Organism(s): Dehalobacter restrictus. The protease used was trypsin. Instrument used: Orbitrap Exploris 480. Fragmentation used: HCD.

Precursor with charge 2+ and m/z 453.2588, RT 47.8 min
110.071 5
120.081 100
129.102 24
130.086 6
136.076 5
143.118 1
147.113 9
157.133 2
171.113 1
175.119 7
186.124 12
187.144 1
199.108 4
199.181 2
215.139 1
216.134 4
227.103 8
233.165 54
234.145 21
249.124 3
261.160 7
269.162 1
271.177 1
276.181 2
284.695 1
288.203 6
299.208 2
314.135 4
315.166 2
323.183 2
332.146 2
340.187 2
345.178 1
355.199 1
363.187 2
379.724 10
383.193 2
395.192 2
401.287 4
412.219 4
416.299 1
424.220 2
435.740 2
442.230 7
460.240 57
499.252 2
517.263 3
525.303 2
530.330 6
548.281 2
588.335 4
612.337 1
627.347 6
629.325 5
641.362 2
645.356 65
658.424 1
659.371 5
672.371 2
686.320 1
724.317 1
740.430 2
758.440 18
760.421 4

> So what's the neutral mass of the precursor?
Using (m/z − 1.00728) × 2, the mass is 904.503 Da.

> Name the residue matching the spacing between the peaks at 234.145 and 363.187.
The separation is 129.042, consistent with glutamate (E) at residue mass 129.043.

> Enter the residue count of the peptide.
It has 8 residues.

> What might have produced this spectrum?
FLGKPESK
Estimated confidence: confident

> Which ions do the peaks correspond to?
120.081 F immonium, 129.102 y1-H2O, 130.086 y1-NH3, 143.118 int. LG-CO, 147.113 y1, 171.113 int. LG, 186.124 int. GK, 199.108 int. PE-CO, 216.134 y2-H2O, 227.103 int. PE, 233.165 a2, 234.145 y2, 261.160 b2, 299.208 int. LGK, 314.135 int. PES, 323.183 y6^2, 345.178 y3-H2O, 355.199 int. KPE, 363.187 y3, 379.724 y7^2, 412.219 int. GKPE, 442.230 y4-H2O, 460.240 y4, 588.335 y5, 627.347 y6-H2O, 645.356 y6, 672.371 b6, 740.430 y7-H2O, 758.440 y7

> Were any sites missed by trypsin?
None present.

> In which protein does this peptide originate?
M24 family metallopeptidase (GQ588_06830, A0A857DHJ2), residues 227 to 234.